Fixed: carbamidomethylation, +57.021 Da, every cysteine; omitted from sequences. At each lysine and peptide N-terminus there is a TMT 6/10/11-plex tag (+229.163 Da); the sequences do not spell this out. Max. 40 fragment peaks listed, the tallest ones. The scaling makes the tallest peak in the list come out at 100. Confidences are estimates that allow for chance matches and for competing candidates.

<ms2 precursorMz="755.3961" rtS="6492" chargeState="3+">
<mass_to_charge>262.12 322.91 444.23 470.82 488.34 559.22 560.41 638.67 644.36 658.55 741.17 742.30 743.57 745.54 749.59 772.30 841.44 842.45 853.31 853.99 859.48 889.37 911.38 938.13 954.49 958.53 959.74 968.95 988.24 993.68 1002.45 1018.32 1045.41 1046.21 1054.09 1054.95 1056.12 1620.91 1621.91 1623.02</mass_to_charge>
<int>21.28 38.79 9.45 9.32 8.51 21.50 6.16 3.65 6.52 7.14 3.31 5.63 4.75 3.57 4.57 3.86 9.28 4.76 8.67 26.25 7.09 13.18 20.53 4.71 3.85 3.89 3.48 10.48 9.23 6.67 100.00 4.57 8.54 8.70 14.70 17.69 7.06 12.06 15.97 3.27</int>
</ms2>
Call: VDDVNSVSTFLVDRPESR
Match probability: 99%
Chemical formula: C94[13C]4H159N26[15N]O34
Precursor mass error: +0.8 ppm
Share of listed intensity explained: 69%
Backbone bonds with an ion: 10 of 17
Species: Paratrimastix pyriformis
Matched peaks: y2 +SR (262.12); y4 +PE (488.34); y5 +R (644.36); y5++ (322.91); y15++ (853.31); y16++ +D (911.38); y17++ +D (968.95); b2 +VD (444.23); b3 +D (559.22); b4 +V (658.55); b5 +N (772.30); b6 +S (859.48); b7 +V (958.53); b13 (1620.91); b14++ +R (889.37); b16++ +PE (1002.45); y6-NH3 (742.30); y8-NH3 (954.49); b6-H2O or y7-NH3 (841.44); b8 or b17++ (1045.41); prec-H2O+++ (749.59); b3 isotope (560.41)

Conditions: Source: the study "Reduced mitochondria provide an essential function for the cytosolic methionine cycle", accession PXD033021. Sample source (organism): Paratrimastix pyriformis. Sample conditions: material: cells; tmt channels: differential centrifugation subcellular fractions (LOPIT). Digest: trypsin. Spectra were recorded on Orbitrap Fusion using CID fragmentation. Fragments were measured at unit resolution, so match them within 0.5 m/z.